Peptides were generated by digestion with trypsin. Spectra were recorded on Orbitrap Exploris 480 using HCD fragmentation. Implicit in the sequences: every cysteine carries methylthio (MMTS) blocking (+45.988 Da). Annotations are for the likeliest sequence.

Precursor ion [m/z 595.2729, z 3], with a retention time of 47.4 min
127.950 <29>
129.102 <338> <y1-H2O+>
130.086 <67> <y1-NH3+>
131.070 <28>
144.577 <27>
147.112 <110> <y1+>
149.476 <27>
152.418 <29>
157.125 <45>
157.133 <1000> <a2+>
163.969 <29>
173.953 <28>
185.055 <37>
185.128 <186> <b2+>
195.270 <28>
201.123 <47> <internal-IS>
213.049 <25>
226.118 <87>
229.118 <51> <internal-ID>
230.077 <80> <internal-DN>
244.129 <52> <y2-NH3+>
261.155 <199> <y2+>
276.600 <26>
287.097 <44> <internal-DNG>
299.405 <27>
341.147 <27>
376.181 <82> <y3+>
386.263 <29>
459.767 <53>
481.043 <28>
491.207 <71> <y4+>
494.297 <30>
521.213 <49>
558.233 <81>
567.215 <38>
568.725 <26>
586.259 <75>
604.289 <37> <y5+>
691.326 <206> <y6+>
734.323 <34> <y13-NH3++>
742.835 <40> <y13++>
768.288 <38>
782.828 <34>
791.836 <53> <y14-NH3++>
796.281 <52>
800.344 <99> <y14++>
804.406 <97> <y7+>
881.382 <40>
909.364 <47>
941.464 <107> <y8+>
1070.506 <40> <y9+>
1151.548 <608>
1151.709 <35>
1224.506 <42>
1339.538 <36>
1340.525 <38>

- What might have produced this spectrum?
  AIDNGNEEHISLDDNK, 99%

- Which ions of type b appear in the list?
  b2.

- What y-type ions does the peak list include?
  y1, y2, y3, y4, y5, y6, y7, y8, y9, y13 and y14.

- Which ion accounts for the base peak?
  The peak at m/z 157.133 comes from a2+, that is, the first 2 residues (AI), charge 1+, minus CO.